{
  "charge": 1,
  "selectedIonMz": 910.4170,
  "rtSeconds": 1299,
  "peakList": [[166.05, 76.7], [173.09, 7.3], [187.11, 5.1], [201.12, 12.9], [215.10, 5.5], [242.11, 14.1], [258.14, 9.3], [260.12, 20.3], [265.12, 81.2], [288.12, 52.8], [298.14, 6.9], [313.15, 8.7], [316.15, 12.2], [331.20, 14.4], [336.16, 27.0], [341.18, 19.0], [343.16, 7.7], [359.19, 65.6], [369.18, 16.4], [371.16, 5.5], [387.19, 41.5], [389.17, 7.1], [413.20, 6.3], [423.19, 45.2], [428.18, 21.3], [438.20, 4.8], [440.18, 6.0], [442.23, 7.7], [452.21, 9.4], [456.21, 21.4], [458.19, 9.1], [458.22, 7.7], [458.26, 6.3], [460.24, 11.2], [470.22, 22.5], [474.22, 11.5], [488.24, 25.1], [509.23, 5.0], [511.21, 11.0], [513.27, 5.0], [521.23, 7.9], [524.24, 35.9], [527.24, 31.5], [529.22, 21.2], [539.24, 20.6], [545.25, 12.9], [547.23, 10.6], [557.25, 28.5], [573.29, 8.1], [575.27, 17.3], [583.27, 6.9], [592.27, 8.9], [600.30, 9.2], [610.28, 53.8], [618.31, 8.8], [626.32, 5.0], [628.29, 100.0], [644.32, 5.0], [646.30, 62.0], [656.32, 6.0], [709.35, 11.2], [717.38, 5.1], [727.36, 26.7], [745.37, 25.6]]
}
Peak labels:
628.29 → b7-H2O
265.12 → y2
166.05 → y1
359.19 → a4
646.30 → b7
288.12 → b3
423.19 → y4
387.19 → b4
524.24 → y5
557.25 → b6-H2O
336.16 → y3
727.36 → b8-H2O
745.37 → b8
488.24 → b5
470.22 → b5-H2O
260.12 → a3
575.27 → b6
369.18 → b4-H2O
201.12 → y2-CH4SO
316.15 → internal DVT
460.24 → a5
258.14 → internal SAV
618.31 → a7
173.09 → b2
298.14 → internal DVT-H2O
215.10 → internal DV
717.38 → a8
187.11 → internal DV-CO
Assignment: TADVTSAVM(ox)
Chance of being right: 99%
Other possibilities: none
PTMs: oxidation on M9 | Chemical formula: C36H63N9O16S | Share of listed intensity explained: 67% | Bond coverage: 7 of 8 | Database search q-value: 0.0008 | Observed mass: 909.410 Da | Order not shown by the fragments: T1-A2

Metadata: Organism(s): Homo sapiens. W6/32 immunoprecipitation of MHC class I from CHAPS lysates, TFA elution, split onto C18 Sep-Pak with 5/20/35/50% ACN or sequential elution, C18 desalting; nanoLC (EASY-nLC 1200, C18-AQ, 44 min) on Orbitrap Exploris 480 / Q Exactive, DDA. Recorded for this sample: strain: LP-1; material: cell line MHC class I immunopeptides; extract: 20% acetonitrile C18 elution. The samples were not digested with a protease. Fragmentation was done with HCD.